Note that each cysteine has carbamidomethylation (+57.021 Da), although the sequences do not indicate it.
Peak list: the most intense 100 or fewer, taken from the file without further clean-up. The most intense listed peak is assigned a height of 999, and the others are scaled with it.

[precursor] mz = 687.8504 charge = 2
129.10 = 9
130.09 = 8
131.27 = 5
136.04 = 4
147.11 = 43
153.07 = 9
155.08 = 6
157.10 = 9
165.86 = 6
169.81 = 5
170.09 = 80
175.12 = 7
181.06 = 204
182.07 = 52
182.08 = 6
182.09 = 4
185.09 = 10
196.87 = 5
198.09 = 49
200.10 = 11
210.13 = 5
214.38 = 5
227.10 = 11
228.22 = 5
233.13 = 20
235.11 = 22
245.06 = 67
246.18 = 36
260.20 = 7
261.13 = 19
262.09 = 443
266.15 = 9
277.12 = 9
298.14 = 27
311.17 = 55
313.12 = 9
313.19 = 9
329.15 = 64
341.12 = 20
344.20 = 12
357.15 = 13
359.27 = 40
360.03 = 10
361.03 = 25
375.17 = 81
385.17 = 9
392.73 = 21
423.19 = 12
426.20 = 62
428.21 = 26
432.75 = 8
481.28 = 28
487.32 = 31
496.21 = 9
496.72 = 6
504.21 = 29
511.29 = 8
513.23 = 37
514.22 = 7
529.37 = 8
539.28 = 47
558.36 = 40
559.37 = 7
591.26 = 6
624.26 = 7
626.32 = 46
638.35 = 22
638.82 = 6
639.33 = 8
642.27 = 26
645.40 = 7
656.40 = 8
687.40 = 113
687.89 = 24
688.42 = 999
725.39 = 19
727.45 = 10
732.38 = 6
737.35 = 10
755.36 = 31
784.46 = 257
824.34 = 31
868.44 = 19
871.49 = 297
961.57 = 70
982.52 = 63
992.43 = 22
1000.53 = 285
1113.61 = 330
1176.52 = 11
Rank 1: NM(ox)LESPEAQIVK [0.99]
Modified residues: oxidation on M2 | Chemical formula: C58H99N15O21S | Calculated mass: 1373.6861 Da | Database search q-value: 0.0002 | From protein: Riboflavin kinase (LOC113499353, A0A7E5W5V1) | Protein's organism: Trichoplusia ni | Order not fixed by the main ion series: N1-M2
Peak assignments:
m/z 147.11: y1
m/z 246.18: y2
m/z 359.27: y3
m/z 487.32: y4
m/z 558.36: y5
m/z 344.20: y6^2+
m/z 784.46: y7
m/z 392.73: y7^2+
m/z 871.49: y8
m/z 1000.53: y9
m/z 1113.61: y10
m/z 262.09: b2
m/z 375.17: b3
m/z 504.21: b4
m/z 129.10: y1-H2O
m/z 130.09: y1-NH3
m/z 982.52: y9-H2O
m/z 198.09: b2-CH4SO
m/z 245.06: b2-NH3
m/z 311.17: b3-CH4SO
m/z 157.10: int SP-CO
m/z 185.09: int SP
m/z 200.10: int AQ
m/z 227.10: int PE
m/z 233.13: int M(ox)L-CO
m/z 261.13: int M(ox)L
m/z 298.14: int PEA
m/z 313.19: int AQI
m/z 329.15: int EAQ
m/z 385.17: int SPEA
m/z 426.20: int PEAQ
m/z 539.28: int PEAQI
m/z 638.35: int PEAQIV

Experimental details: Species listed for the study: Spodoptera frugiperda and Trichoplusia ni. Experimental condition: strain: High Five; material: cells; extract: tryptic peptides, high pH reversed-phase prefractionated; method: MaxQuant Andromeda peak list, HCD FTMS. Protease for the digest: trypsin. Note that fragments of known charge are reported as if singly charged.